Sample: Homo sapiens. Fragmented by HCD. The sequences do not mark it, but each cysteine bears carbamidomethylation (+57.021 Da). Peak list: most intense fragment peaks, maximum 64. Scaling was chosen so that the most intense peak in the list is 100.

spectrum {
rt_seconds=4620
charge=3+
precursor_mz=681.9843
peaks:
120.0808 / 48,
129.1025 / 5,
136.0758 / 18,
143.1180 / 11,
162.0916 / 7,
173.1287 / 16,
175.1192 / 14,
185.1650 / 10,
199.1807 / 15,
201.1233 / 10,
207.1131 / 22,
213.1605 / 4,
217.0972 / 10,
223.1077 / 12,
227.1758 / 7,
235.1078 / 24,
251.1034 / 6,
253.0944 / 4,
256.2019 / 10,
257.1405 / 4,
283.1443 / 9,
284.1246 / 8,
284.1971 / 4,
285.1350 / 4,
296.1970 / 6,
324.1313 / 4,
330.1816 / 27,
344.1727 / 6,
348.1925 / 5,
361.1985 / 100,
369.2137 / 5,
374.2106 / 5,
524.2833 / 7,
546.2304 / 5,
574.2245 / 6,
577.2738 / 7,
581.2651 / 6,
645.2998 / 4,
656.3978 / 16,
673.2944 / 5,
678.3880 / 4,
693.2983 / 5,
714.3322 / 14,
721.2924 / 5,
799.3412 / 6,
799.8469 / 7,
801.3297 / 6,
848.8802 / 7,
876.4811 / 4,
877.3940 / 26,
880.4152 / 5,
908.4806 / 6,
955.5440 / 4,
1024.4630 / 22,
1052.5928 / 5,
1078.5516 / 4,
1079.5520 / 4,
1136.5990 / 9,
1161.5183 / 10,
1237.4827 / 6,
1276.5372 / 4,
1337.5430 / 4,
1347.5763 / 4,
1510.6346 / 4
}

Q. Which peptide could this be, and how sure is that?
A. FSIVSYADHFYHTDWR, probability 99%

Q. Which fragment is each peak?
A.
mz,ion
120.0808,immonium F
136.0758,immonium Y
173.1287,int(SI-CO)
175.1192,y1
185.1650,int(IV-CO)
201.1233,int(SI)
207.1131,a2
213.1605,int(IV)
217.0972,b2-H2O
223.1077,int(SY-CO)
235.1078,b2
251.1034,int(SY)
253.0944,int(DH)
257.1405,int(HF-CO)
285.1350,int(HF)
324.1313,int(ADH)
330.1816,b3-H2O
344.1727,y2-NH3
348.1925,b3
361.1985,y2
577.2738,y4
581.2651,y8²⁺
714.3322,y5
799.3412,y12²⁺
799.8469,y12²⁺ isotope
848.8802,y13²⁺
877.3940,y6
1024.4630,y7
1161.5183,y8
1276.5372,y9
1347.5763,y10

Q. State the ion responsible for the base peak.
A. It is y2 at m/z 361.1985: the last 2 residues (WR), charge 1+.